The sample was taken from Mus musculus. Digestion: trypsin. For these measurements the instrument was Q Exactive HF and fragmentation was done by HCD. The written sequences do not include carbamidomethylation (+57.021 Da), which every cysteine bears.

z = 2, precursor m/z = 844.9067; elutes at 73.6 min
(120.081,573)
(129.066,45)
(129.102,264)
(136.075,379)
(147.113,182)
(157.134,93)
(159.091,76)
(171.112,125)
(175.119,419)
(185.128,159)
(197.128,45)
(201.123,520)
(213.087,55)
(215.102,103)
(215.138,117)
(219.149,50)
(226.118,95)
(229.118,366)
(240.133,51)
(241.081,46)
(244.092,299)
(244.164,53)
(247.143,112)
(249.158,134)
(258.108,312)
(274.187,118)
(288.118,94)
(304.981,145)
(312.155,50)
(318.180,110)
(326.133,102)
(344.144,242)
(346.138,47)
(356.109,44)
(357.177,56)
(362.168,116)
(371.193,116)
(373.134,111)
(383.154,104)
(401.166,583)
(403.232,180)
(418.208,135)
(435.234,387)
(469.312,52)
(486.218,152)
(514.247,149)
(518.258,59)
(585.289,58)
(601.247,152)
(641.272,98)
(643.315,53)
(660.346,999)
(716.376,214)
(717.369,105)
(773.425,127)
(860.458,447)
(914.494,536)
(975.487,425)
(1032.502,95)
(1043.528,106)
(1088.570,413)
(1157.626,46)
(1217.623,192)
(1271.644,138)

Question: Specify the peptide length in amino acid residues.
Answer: It has 14 residues.

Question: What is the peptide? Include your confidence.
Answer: DLDQELDSLPQPYR
Estimated probability: 99%
Not ruled out: none close

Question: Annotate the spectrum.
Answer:
imm Y: 136.08
y1: 175.12
a2: 201.12
int(PQ): 226.12
b2: 229.12
int(DQ): 244.09
int(QE): 258.11
b3-18: 326.13
b3: 344.14
int(LDQ): 357.18
int(QEL): 371.19
int(DQE): 373.13
y3-17: 418.21
y3: 435.23
int(LDQE): 486.22
b5: 601.25
y5-17: 643.32
y5: 660.35
y6: 773.43
y7: 860.46
y8: 975.49
y9: 1088.57
y10: 1217.62

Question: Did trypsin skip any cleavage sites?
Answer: There are none.